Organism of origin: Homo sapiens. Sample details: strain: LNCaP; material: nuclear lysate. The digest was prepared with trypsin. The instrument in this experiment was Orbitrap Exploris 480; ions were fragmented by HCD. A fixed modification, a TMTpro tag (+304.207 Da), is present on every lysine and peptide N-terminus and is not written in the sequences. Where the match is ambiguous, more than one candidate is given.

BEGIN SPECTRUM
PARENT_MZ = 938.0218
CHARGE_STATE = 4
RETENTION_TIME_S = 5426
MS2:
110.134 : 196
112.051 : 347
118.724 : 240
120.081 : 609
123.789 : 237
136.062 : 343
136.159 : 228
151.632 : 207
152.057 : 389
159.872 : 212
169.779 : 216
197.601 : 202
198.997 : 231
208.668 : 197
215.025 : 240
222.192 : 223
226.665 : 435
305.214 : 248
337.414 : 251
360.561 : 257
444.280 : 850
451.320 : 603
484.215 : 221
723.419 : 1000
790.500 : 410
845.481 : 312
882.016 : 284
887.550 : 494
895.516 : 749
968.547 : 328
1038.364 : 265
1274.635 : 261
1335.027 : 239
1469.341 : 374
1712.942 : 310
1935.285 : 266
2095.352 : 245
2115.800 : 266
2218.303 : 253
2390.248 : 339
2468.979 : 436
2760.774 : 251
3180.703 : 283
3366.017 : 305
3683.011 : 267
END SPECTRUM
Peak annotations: b7++ (723.419) | y5++ (444.280) | imm. F (120.081) | y1 (451.320) | y5 (887.550) | y4 (790.500) | b11++ (968.547) | b9++ (845.481) | intact tag (305.214)
Top candidate: LFGFKEDPFVFIPEDDPLFPPIEK - probable
Mods: only the fixed ones; Explained intensity: 32%; From protein: RNA cytosine C(5)-methyltransferase NSUN2 (NSUN2, Q08J23); Protein positions: 512-535; Taxon: Homo sapiens; Measured neutral mass: 3748.058 Da; Residues whose order the peaks leave open: L1-D7, P8-F9, V10-F11, I12-F19, P21-E23